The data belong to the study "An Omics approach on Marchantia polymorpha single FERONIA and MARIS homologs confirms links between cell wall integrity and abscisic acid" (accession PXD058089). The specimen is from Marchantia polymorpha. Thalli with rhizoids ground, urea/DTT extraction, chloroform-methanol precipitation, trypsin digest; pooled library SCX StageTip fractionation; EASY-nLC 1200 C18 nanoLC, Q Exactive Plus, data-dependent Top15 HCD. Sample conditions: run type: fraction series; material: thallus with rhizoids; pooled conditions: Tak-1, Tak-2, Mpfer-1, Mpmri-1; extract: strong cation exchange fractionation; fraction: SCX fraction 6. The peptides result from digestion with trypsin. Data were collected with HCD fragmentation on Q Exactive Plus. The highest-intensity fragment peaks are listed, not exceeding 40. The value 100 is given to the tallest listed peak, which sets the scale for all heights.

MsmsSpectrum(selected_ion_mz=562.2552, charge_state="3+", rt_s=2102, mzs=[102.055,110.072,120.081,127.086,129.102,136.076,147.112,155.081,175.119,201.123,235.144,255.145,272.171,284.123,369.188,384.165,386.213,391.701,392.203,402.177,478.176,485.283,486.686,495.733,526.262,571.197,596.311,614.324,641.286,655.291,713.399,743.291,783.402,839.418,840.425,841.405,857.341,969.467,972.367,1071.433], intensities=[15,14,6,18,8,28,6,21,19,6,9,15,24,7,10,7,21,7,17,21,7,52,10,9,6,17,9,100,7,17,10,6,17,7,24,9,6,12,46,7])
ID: YTHPEDNDVEVNPR (confidence 0.99)
Modifications: none | Molecular formula: C71H105N21O27 | Precursor mass error: -3.0 ppm | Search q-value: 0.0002 | Neutral mass: 1683.744 Da | Order taken from the database: Y1-H3, P4-D6
Peak assignments:
mz,ion
102.055,imm E
110.072,imm H
136.076,imm Y
175.119,y1
255.145,y2-NH3
272.171,y2
369.188,y3-NH3
384.165,b3-H2O
386.213,y3
402.177,b3
478.176,b8-NH3++
485.283,y4
486.686,b8++
571.197,internal-PEDND
596.311,y5-H2O
614.324,y5
713.399,y6
743.291,b6
857.341,b7
972.367,b8
1071.433,b9